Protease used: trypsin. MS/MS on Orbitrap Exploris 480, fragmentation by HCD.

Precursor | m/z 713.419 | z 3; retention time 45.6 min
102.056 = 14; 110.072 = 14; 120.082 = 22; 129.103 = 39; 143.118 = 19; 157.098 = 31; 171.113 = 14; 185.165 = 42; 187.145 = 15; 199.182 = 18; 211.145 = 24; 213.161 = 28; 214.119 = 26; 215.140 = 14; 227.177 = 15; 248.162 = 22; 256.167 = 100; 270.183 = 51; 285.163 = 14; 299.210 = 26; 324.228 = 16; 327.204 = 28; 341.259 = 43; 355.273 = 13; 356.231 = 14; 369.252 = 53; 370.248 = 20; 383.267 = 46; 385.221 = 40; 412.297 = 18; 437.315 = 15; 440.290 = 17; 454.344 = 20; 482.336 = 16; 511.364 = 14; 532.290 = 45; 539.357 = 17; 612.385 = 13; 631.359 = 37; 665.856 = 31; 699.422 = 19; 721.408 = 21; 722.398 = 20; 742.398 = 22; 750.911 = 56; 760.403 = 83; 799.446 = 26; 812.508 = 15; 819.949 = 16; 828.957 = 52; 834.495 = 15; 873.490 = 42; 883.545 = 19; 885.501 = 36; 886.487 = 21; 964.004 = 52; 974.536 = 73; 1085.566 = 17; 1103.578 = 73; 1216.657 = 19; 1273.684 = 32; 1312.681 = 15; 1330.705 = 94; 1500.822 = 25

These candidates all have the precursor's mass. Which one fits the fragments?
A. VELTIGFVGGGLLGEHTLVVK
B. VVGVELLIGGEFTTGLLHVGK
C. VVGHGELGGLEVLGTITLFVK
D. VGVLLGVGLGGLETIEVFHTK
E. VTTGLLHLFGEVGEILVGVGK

VGVLLGVGLGGLETIEVFHTK, choice D. Matched b and y ions per candidate: 0 for A, 1 for B, 2 for C, 22 for D and 0 for E.

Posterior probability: 99%
Fragment ions: 102.056 immonium E, 110.072 immonium H, 120.082 immonium F, 129.103 a2, 143.118 internal LG-CO, 157.098 b2, 171.113 internal LG, 185.165 internal VL-CO, 187.145 internal TI-CO, 199.182 internal LL-CO, 213.161 internal VL, 214.119 internal GVG, 215.140 internal TI, 227.177 internal LL, 248.162 y2, 256.167 b3, 270.183 internal GVL, 327.204 internal LGVG, 341.259 a4, 369.252 b4, 383.267 internal GVLL, 385.221 y3, 454.344 a5, 482.336 b5, 511.364 a6, 532.290 y4, 539.357 b6, 631.359 y5, 665.856 y12++, 722.398 y13++, 742.398 y6-H2O, 750.911 y14++, 760.403 y6, 819.949 y16-H2O++, 828.957 y16++, 873.490 y7, 885.501 y17++, 974.536 y8, 1085.566 y9-H2O, 1103.578 y9, 1216.657 y10, 1273.684 y11, 1330.705 y12, 1500.822 y14